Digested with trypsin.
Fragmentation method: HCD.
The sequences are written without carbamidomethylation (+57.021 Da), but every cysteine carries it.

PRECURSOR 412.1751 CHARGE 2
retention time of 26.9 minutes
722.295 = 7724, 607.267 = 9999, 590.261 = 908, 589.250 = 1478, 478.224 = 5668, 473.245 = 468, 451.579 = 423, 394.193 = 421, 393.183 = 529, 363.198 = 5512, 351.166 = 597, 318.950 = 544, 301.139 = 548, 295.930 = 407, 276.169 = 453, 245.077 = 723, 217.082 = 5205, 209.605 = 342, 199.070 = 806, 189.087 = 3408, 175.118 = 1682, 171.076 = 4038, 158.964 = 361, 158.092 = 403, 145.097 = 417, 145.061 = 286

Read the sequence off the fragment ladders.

The neutral mass is 822.336 Da for the 2+ precursor at m/z 412.1751.

With water plus a proton (19.018) as the starting point, the y ladder from the C-terminus reads:
y1 175.118: +156.100 = R
y2 276.169: +101.051 = T
y3 363.198: +87.029 = S
y4 478.224: +115.026 = D
y5 607.267: +129.043 = E
y6 722.295: +115.028 = D
Last y ion to whole peptide (MH+): 101.05 = T

For the matched peptide, TDEDSTR, the calculated mass is 822.336 Da.

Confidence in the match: 99%
Interpreted peaks: 158.092 y1-NH3, 175.118 y1, 189.087 a2, 199.070 b2-H2O, 217.082 b2, 245.077 DE internal, 276.169 y2, 363.198 y3, 478.224 y4, 589.250 y5-H2O, 607.267 y5, 722.295 y6